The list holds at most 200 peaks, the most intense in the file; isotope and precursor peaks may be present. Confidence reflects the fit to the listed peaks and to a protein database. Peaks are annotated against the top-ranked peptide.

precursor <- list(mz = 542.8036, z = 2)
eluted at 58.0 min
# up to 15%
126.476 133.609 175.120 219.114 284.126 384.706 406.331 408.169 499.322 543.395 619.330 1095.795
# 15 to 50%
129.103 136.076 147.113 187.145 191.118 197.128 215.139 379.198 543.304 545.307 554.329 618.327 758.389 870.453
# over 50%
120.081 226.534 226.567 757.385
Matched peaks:
m/z 175.120: y1 +R
m/z 545.307: y4 +LQE
m/z 757.385: y6 +PD
m/z 379.198: y6^2+
m/z 215.139: b2 +LT
m/z 197.128: b2-18
m/z 187.145: a2
m/z 758.389: y6 iso1
Proposed peptide: LTLPDLQER
Assignment confidence: high
Precursor mass error: +0.2 ppm | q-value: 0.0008 | Protein match: Vacuolar protein sorting-associated protein 13 (FOMPIDRAFT_1113832, S8FSZ5) | Protein positions: 2797-2805 | Residues the ladder does not order: L1-T2, P4-D5, L6-E8

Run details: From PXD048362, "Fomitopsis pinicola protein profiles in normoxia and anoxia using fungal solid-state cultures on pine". The specimen is from Fomitopsis pinicola. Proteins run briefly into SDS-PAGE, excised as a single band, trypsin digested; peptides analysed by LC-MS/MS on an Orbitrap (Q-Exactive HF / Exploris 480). Digested with trypsin. Spectra were acquired on Orbitrap Exploris 480.